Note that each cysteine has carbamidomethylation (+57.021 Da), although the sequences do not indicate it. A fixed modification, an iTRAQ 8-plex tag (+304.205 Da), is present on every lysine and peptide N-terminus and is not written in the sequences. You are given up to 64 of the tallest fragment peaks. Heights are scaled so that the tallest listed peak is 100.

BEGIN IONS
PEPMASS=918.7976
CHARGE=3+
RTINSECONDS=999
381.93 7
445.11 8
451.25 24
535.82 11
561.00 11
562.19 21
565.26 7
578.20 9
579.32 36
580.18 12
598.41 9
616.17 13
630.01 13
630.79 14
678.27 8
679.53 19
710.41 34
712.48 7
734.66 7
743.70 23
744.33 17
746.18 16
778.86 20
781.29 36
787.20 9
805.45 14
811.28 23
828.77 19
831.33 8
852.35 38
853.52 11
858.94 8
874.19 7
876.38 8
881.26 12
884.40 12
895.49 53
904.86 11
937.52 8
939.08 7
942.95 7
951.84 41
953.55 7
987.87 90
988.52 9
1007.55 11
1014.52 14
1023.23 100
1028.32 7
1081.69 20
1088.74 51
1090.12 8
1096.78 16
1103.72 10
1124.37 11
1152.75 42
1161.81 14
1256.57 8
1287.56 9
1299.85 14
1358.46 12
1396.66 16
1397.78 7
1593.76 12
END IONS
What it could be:
- SIEEDEDHVQSTDIAAMQK (99%)
Chemical formula: C101[13C]14H188N30[15N]2O43S
Calculated monoisotopic mass: 2753.3639 Da
Explained intensity: 58%
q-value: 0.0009
Neutral mass: 2753.371 Da
Order not fixed by the main ion series: S1-D5, D7-V9, T12-D13
Peaks accounted for: 451.25 = y1 | 579.32 = y2 | 580.18 = y2 iso1 | 710.41 = y3 | 734.66 = b10-18(2+) | 743.70 = b10(2+) | 781.29 = y4 | 787.20 = b11(2+) | 852.35 = y5 | 853.52 = y5 iso1 | 874.19 = y13(2+) | 895.49 = b13(2+) | 939.08 = y14(2+) | 942.95 = b14-18(2+) | 951.84 = b14(2+) | 987.87 = b15(2+) | 1007.55 = b6 | 1023.23 = b16(2+) | 1088.74 = b17(2+) | 1152.75 = b18(2+) | 1358.46 = b9 | 1396.66 = y10 | 1397.78 = y10 iso1

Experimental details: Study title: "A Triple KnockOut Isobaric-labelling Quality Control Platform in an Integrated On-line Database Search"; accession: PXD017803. Sample from Saccharomyces cerevisiae. Digestion: trypsin. Fragmentation used: CID. Fragments were measured at unit resolution, so match them within 0.5 m/z.